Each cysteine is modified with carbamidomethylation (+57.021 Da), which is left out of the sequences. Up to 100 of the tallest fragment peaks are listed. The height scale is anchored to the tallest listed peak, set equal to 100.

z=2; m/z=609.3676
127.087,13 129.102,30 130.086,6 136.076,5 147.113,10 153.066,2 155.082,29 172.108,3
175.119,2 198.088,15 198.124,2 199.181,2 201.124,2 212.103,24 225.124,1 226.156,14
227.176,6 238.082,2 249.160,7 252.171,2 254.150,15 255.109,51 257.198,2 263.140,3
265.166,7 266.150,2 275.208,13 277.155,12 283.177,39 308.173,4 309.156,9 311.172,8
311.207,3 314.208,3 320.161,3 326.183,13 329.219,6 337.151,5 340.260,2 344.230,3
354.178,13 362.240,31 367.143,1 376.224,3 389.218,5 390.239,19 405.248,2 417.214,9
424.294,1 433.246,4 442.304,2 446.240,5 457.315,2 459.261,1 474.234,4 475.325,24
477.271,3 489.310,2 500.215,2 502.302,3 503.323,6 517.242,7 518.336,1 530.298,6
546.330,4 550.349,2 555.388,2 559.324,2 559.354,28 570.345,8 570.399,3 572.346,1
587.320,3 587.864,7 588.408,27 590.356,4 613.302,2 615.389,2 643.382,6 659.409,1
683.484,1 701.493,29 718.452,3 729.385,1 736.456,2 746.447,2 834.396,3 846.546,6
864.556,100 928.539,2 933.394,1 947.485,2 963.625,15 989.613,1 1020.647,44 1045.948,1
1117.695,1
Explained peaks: 147.113 is y1 | 275.208 is y2 | 362.240 is y3 | 475.325 is y4 | 588.408 is y5 | 701.493 is y6 | 864.556 is y7 | 963.625 is y8 | 1020.647 is y9 | 1117.695 is y10 | 559.354 is y10^2 | 198.088 is b2 | 255.109 is b3 | 354.178 is b4 | 517.242 is b5 | 129.102 is y1-H2O | 130.086 is y1-NH3 | 257.198 is y2-H2O | 344.230 is y3-H2O | 457.315 is y4-H2O | 570.399 is y5-H2O | 683.484 is y6-H2O | 846.546 is y7-H2O | 550.349 is y10-H2O^2 | 326.183 is a4 | 127.087 is internal-PG-CO | 155.082 is internal-PG | 199.181 is internal-IL-CO | 201.124 is internal-LS | 227.176 is internal-IL | 249.160 is internal-YI-CO | 254.150 is internal-PGV | 263.140 is internal-VY | 277.155 is internal-YI | 311.207 is internal-LSK-H2O | 314.208 is internal-LLS | 320.161 is internal-GVY | 329.219 is internal-LSK | 340.260 is internal-ILL | 376.224 is internal-VYI | 390.239 is internal-YIL | 417.214 is internal-PGVY | 433.246 is internal-GVYI | 442.304 is internal-LLSK | 489.310 is internal-VYIL | 503.323 is internal-YILL | 530.298 is internal-PGVYI | 643.382 is internal-PGVYIL | 136.076 is Y immonium
Candidate: [Carbamyl]-GPGVYILLSKK - 0.99
Mods: carbamylation on the N-terminus
Calculated monoisotopic mass: 1216.7180 Da
Share of listed intensity explained: 75%
Bond coverage: 10 of 10
From protein: Granzyme A (GZMA, P12544)
Residues: 239-249
Stretches of unproven order: none

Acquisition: The biological material was derived from Homo sapiens. Recorded for this sample: clinical group: histologically normal; time: adult; material: natural killer cells; extract: basic reversed-phase peptide fractionation; method: basic reversed-phase fractionation, LTQ Orbitrap Elite; fraction: 28. Enzyme: trypsin. Ions fragmented via HCD.